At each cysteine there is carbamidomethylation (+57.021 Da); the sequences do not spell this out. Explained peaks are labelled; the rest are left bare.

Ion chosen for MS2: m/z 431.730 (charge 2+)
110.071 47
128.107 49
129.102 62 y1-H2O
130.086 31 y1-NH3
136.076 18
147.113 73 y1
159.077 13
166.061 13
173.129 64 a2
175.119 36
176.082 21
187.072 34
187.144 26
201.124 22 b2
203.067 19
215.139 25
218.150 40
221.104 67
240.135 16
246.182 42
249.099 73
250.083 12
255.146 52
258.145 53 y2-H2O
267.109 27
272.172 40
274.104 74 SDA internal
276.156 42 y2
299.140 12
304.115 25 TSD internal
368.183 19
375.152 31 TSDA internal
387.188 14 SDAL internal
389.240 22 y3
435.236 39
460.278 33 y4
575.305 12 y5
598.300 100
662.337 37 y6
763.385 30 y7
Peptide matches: {"VTSDALEK": 0.99}
Chemical formula: C36H63N9O15
Bond coverage: 7 of 7
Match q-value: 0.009
Stretches of unproven order: none

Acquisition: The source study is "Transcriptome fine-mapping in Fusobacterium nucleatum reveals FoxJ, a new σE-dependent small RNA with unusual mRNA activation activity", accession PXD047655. The sample was obtained from Fusobacterium nucleatum subsp. nucleatum ATCC 23726. Experimental condition: strain: ATCC 23726; material: cells; genome: NZ_CP028109.1. Protein cleavage by trypsin. Spectra were acquired by HCD fragmentation; the instrument was Orbitrap Fusion.